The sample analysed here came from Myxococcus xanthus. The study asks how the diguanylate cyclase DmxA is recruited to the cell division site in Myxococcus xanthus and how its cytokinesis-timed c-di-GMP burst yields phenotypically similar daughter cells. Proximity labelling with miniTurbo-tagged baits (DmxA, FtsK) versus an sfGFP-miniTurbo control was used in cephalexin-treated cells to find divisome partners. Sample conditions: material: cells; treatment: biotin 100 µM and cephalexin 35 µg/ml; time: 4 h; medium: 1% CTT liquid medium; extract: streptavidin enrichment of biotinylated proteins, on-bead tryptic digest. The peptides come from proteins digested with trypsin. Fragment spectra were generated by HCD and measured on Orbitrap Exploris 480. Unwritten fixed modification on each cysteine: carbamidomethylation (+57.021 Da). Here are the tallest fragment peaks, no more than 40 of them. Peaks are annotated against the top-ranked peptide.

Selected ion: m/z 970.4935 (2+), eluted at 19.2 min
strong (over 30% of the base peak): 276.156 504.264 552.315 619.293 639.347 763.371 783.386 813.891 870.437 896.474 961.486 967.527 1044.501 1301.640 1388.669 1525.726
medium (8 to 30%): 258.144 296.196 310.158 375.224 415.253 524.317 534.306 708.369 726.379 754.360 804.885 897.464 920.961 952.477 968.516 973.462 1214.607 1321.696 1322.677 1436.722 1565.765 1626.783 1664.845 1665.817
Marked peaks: [(276.16, "y2"), (375.22, "y3"), (504.26, "y4"), (619.29, "y5"), (973.46, "y6"), (1044.50, "y7"), (1214.61, "y9"), (1301.64, "y10"), (1388.67, "y11"), (1525.73, "y12"), (763.37, "y12^2+"), (1626.78, "y13"), (813.89, "y13^2+"), (870.44, "y14^2+"), (920.96, "y15^2+"), (415.25, "b4"), (552.32, "b5"), (639.35, "b6"), (726.38, "b7"), (896.47, "b9"), (967.53, "b10"), (1321.70, "b11"), (1436.72, "b12"), (1565.77, "b13"), (1664.85, "b14"), (258.14, "y2-H2O"), (754.36, "y12-H2O^2+"), (804.89, "y13-H2O^2+"), (296.20, "b3-H2O"), (534.31, "b5-H2O"), (708.37, "b7-H2O"), (524.32, "a5"), (961.49, "precursor-H2O^2+")]
Rank 1: VTITHSSGLAK(bio)DEVEK [fairly high]
Modifications: biotinylation on K11
Formula: C83H138N22O29S
Precursor error: +0.2 ppm
Intensity explained: 89%
Backbone bonds with an ion: 13 of 15
Protein: Chaperone protein DnaK (dnaK, A0AAE6KSK2)
Protein positions: 492-507
Observed mass: 1938.972 Da
Order not shown by the fragments: G8-L9, E15-K16